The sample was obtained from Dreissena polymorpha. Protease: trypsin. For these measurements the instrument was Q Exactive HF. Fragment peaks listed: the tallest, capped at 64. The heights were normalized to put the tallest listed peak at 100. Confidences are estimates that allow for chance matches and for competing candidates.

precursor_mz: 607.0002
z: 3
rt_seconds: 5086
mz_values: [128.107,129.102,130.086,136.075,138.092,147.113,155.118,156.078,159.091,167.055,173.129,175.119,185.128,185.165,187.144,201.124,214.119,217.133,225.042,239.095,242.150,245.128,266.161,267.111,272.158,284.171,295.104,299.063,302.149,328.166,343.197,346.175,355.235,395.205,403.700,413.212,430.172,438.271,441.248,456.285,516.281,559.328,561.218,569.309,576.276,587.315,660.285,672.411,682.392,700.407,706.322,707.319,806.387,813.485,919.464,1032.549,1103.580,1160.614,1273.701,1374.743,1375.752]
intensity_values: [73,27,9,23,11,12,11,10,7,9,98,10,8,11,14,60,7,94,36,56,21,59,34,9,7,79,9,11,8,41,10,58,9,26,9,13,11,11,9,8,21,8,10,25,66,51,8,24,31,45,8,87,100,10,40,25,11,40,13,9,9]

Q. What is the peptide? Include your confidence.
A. VTPFTLGALIVMYEHK
ID confidence: near certain

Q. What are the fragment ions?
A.
  806.39 y6
  173.13 a2
  217.13 internal-PF-28
  707.32 y5
  284.17 y2
  576.28 y4
  201.12 b2
  245.13 internal-PF
  346.18 internal-TPF
  587.32 internal-PFTLGA
  328.17 internal-TPF-18
  919.46 y7
  1160.61 y10
  266.16 y2-18
  129.10 y1-18
  395.21 y3-18
  1032.55 y8
  136.08 Y immonium
  242.15 internal-LGA
  516.28 internal-PFTLG
  413.21 y3
  1273.70 y11
  147.11 y1
  1103.58 y9
  430.17 internal-YEH
  343.20 internal-TLGA
  403.70 y6^2
  267.11 internal-EH
  355.24 internal-LGAL
  1375.75 y12 M+1
  130.09 y1-17
  1374.74 y12
  185.13 internal-AL
  272.16 internal-TLG

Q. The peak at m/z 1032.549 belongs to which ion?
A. m/z 1032.549 is identified as y8, representing the last 8 residues (LIVMYEHK), charge 1+.

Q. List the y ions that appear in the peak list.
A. y1, y2, y3, y4, y5, y6, y7, y8, y9, y10, y11 and y12.